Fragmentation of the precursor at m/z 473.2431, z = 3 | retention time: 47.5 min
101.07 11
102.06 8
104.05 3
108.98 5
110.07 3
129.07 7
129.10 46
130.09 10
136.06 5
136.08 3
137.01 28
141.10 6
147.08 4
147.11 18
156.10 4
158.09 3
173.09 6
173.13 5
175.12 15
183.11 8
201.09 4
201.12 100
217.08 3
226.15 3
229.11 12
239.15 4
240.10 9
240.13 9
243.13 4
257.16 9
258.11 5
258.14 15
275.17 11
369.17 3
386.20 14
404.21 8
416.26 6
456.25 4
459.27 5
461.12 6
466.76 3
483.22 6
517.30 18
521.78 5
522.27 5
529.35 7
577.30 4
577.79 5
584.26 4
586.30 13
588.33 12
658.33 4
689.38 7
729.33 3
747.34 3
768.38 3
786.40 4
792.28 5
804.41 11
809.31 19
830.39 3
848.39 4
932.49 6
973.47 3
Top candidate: DLEQKDTALEQK
Confidence: 0.99
Modified residues: none; Monoisotopic mass: 1416.7096 Da; Precursor error: -1.5 ppm; Bonds covered: 9 of 11; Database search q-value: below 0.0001; Observed mass: 1416.707 Da; Order taken from the database: D1-L2, E3-Q4
Peak identities:
| m/z | ion |
|---|---|
| 101.07 | imm. Q |
| 102.06 | imm. E |
| 129.10 | y1-H2O+ |
| 130.09 | y1-NH3+ |
| 147.11 | y1+ |
| 173.09 | int. TA |
| 201.12 | a2+ |
| 217.08 | int. DT |
| 229.11 | b2+ |
| 240.10 | int. EQ-H2O |
| 243.13 | int. LE |
| 257.16 | y2-H2O+ |
| 258.11 | int. EQ |
| 258.14 | y2-NH3+ |
| 275.17 | y2+ |
| 386.20 | y3-H2O+ |
| 404.21 | y3+ |
| 466.76 | y8++ |
| 517.30 | y4+ |
| 521.78 | y9-H2O++ |
| 522.27 | y9-NH3++ |
| 586.30 | y10-H2O++ |
| 588.33 | y5+ |
| 689.38 | y6+ |
| 729.33 | b6+ |
| 786.40 | y7-H2O+ |
| 804.41 | y7+ |
| 830.39 | b7+ |

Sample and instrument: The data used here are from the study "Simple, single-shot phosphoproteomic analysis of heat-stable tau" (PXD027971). Species in the dataset: Macaca mulatta and Rattus norvegicus. Experimental condition: material: dorsolateral prefrontal cortex; time: 25.3 years of age; age group: aged; extract: heat-stable fraction, total lysate (unenriched). Enzyme used for proteolysis: trypsin. The mass spectrometer was Q Exactive.